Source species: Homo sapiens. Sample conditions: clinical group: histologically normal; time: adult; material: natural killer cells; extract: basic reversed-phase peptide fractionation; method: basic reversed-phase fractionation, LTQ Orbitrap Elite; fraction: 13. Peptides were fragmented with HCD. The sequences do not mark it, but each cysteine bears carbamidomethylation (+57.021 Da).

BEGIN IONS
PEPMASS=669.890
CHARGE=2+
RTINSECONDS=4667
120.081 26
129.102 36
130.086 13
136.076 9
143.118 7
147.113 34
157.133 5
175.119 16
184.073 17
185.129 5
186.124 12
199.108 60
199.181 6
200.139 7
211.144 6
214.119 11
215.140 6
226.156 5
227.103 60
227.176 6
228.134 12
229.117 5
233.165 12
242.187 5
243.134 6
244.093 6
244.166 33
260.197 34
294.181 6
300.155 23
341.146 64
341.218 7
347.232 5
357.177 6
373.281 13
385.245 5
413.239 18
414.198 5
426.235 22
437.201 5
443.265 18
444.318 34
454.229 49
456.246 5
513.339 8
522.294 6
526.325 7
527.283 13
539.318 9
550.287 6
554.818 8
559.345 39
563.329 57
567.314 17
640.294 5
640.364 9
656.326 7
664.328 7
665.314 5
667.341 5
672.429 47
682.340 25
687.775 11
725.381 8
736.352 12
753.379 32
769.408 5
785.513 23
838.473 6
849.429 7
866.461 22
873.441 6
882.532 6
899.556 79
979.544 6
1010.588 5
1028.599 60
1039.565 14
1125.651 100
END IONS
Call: [+43.0058]-GIPENLIDALLK
Confidence: 0.99
Next best: none
Molecular formula: C60H103N15O19
Monoisotopic mass: 1337.7555 Da
Explained intensity: 71%
Bond coverage: 10 of 11
Taxon: Homo sapiens
Observed mass: 1337.765 Da
Order not shown by the fragments: G1-I2
Assignments:
y1-H2O 129.102
y1-NH3 130.086
y1 147.113
int(AL-CO) 157.133
int(AL) 185.129
a2 186.124
int(PE-CO) 199.108
int(LI-CO) 199.181
int(NL-CO) 200.139
int(IP) 211.144
b2 214.119
int(PE) 227.103
int(LI) 227.176
int(NL) 228.134
int(ID) 229.117
y2-H2O 242.187
int(EN) 244.093
y2 260.197
int(IDA) 300.155
int(PEN) 341.146
int(NLI) 341.218
int(ENL) 357.177
y3 373.281
int(LIDA) 413.239
y4 444.318
int(IPEN) 454.229
int(NLID) 456.246
y10-NH3^2 554.818
y5 559.345
y10^2 563.329
int(PENLI) 567.314
b6 667.341
y6 672.429
int(PENLID) 682.340
y7 785.513
y8-NH3 882.532
y8 899.556
y9-H2O 1010.588
y9 1028.599
y10 1125.651